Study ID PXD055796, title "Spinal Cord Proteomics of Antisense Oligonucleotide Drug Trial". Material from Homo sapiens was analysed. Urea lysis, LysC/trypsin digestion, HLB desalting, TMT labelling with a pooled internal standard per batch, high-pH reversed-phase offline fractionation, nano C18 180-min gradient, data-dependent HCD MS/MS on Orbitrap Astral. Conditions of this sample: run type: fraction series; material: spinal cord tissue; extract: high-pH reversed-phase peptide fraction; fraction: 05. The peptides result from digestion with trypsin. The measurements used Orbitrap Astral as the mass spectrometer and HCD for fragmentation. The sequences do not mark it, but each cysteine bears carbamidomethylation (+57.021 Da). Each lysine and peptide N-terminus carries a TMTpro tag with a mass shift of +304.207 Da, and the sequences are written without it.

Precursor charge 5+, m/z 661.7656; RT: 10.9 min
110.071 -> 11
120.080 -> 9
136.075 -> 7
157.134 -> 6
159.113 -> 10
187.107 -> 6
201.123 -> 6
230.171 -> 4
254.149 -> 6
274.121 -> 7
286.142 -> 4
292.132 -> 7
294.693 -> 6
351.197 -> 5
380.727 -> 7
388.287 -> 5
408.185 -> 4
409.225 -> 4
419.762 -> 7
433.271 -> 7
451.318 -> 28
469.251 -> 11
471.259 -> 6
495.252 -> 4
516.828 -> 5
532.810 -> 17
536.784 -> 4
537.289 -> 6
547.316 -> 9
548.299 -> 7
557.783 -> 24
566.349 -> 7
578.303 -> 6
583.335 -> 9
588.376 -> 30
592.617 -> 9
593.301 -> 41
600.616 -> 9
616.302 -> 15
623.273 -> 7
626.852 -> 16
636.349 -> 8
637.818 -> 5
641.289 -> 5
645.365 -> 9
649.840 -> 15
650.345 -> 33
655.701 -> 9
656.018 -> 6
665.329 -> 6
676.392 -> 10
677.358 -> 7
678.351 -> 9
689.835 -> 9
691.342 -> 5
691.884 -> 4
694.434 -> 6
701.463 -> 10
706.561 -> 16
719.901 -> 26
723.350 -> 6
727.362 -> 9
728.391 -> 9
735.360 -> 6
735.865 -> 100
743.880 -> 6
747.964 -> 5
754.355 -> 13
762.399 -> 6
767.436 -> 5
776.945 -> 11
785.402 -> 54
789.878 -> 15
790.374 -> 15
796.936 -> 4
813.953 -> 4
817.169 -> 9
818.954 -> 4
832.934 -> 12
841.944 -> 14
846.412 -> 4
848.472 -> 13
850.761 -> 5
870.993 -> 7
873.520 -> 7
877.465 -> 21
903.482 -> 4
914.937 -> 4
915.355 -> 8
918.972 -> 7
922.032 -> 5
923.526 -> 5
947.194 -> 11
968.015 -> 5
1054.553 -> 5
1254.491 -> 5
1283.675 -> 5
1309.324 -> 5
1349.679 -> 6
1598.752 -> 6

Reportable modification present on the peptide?
No modification to report.

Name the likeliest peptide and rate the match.
GANPGFHEAIGDVLALSVSTPEHLHK
Confidence: 99%

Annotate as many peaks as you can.
H immonium = 110.071 | F immonium = 120.080 | int(SV-28) = 159.113 | int(SV) = 187.107 | int(LS) = 201.123 | y2^2 = 294.693 | y4^2 = 419.762 | b2 = 433.271 | y1 = 451.318 | y6^2 = 532.810 | b3 = 547.316 | b8^2 = 557.783 | y7^2 = 583.335 | y2 = 588.376 | b9^2 = 593.301 | y8^2 = 626.852 | b10^2 = 649.840 | y9^2 = 676.392 | b11^2 = 678.351 | y3 = 701.463 | y10^2 = 719.901 | b12-17^2 = 727.362 | b12^2 = 735.865 | y11-18^2 = 767.436 | b13^2 = 785.402 | b14-18^2 = 832.934 | b14^2 = 841.944 | b15^2 = 877.465

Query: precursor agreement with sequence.
The m/z should be 661.7645 in theory, so the error is +1.7 ppm.

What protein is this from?
Angiotensin-converting enzyme (ACE, P12821), residues 411 to 436.

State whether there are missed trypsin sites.
There are none.

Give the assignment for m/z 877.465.
The peak at m/z 877.465 belongs to b15^2, i.e. the first 15 residues (GANPGFHEAIGDVLA), charge 2+.